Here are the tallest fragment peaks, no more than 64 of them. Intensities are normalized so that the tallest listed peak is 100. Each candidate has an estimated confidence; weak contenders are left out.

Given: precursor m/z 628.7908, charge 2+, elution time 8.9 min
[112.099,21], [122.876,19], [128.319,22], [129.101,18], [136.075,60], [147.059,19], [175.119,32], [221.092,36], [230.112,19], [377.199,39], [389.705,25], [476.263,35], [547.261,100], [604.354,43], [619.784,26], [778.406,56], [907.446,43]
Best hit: YGEEC[Propionamide]KVAMR (0.90)
Mods: propionamide on C5 | Molecular formula: C52H85N15O17S2 | Calculated monoisotopic mass: 1255.5689 Da | Cleavages seen: 8 of 9 | Protein's organism: Eubacterium maltosivorans
Identified fragments: y9++ 547.26, immonium Y 136.08, y6 778.41, y5 604.35, y7 907.45, y3 377.20, b2 221.09, y4 476.26, y1 175.12, p-H2O++ 619.78, y6++ 389.71

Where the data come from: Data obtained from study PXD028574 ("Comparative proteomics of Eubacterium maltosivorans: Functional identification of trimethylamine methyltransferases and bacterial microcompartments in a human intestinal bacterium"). The sample is from Eubacterium maltosivorans. Sample conditions: material: cells; medium: basal medium with 2.5 g/L peptone and 2.5 g/L yeast extract; time: late exponential phase. Proteolysis was carried out with trypsin. Tandem mass spectra were obtained on Orbitrap Exploris 480 by means of HCD fragmentation.